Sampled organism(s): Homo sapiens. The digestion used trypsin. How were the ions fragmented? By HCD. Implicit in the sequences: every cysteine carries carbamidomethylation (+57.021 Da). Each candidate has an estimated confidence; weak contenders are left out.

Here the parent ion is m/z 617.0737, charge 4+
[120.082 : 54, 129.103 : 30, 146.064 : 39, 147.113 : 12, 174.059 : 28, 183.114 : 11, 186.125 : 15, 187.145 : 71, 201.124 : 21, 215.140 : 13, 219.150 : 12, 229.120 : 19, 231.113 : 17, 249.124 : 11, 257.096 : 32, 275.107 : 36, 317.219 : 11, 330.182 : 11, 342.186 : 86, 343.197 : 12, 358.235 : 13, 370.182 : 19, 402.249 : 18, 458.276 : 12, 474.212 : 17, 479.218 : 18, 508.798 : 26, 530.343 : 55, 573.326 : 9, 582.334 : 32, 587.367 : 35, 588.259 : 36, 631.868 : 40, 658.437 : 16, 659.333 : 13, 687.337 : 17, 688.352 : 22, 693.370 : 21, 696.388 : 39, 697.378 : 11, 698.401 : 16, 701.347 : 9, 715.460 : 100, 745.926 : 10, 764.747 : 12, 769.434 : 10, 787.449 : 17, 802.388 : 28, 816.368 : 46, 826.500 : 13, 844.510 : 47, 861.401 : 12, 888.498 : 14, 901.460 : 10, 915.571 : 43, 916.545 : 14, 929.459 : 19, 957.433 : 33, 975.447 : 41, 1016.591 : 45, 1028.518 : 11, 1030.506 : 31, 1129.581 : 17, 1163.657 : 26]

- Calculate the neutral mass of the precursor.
  2464.266 Da, obtained as 4 × (m/z − 1.00728).

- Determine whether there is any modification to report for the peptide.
  Affirmative: acetylation on the N-terminus.

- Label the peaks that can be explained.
  immonium F 120.082
y1-H2O 129.103
a1 146.064
y1 147.113
b1 174.059
internal GK 186.125
internal TI-CO 187.145
internal VE-CO 201.124
internal TI 215.140
internal VE 229.120
internal FT-H2O 231.113
internal FT 249.124
b2-H2O 257.096
b2 275.107
y3 317.219
y7²⁺ 358.235
b3-H2O 370.182
y9²⁺ 458.276
internal GRME 474.212
b8-H2O²⁺ 479.218
y10²⁺ 508.798
y5 530.343
y11-H2O²⁺ 573.326
y11²⁺ 582.334
y12²⁺ 631.868
y6 658.437
y19³⁺ 693.370
y13²⁺ 696.388
y7 715.460
y14²⁺ 745.926
y21³⁺ 764.747
b14-H2O²⁺ 802.388
y8-H2O 826.500
y8 844.510
b7 861.401
b8-H2O 957.433
b8 975.447
y10 1016.591
y11 1163.657

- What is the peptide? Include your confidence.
  (+42.01)-MTIGRMENVEVFTAEGKGRGLK, near certain

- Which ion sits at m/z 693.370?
  You are looking at y19³⁺ at m/z 693.370, which corresponds to the last 19 residues (GRMENVEVFTAEGKGRGLK), charge 3+.

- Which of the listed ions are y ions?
  y1, y3, y5, y6, y7, y8, y9, y10, y11, y12, y13, y14, y19 and y21.